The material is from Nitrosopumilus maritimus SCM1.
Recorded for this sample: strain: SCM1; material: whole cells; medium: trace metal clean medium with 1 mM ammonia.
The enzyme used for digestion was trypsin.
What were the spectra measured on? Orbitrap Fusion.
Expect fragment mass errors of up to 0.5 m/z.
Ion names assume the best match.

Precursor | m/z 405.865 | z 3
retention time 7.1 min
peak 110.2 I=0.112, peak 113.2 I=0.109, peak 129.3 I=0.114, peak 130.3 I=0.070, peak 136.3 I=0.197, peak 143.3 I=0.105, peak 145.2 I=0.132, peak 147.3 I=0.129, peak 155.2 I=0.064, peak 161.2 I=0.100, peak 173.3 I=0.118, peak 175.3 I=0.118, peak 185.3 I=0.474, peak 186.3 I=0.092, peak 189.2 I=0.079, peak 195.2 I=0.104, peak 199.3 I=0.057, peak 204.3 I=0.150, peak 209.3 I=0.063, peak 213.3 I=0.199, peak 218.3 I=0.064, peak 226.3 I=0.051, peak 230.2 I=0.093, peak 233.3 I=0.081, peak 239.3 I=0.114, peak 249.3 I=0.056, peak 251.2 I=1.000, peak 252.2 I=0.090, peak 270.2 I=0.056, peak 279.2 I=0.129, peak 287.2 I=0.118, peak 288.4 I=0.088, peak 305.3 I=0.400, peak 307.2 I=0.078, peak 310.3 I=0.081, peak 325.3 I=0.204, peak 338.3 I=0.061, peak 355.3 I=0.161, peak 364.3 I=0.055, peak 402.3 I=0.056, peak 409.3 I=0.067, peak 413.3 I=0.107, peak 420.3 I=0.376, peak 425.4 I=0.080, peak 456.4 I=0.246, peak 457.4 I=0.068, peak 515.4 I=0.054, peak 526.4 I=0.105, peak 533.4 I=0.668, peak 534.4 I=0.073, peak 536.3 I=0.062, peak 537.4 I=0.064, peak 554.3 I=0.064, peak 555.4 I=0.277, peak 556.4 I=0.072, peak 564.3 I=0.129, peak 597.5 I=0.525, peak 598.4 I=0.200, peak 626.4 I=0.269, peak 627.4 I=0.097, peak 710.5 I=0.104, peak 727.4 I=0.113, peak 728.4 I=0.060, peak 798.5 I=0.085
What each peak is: 147.3 y1 +K, 218.3 y2 +A, 355.3 y3 +H, 456.4 y4 +T, 555.4 y5 +V, 626.4 y6 +A, 727.4 y7 +T, 364.3 y7++, 798.5 y8 +A, 230.2 b2 +DN, 287.2 b3 +G, 338.3 y3-NH3, 537.4 y5-H2O, 710.5 y7-NH3, 270.2 b3-NH3, 526.4 b11-H2O++, 110.2 immonium H, 457.4 y4 13C, 556.4 y5 13C, 627.4 y6 13C, 728.4 y7 13C
Candidate sequences: {"DNGMATAVTHAK": "very strong"}
Elemental formula: C49H82N16O18S
Calculated monoisotopic mass: 1214.5714 Da
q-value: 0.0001
Protein match: Threonine synthase (Nmar_0833, A9A5L8)
Location: 134-145
Protein's organism: Nitrosopumilus maritimus
Order not shown by the fragments: D1-N2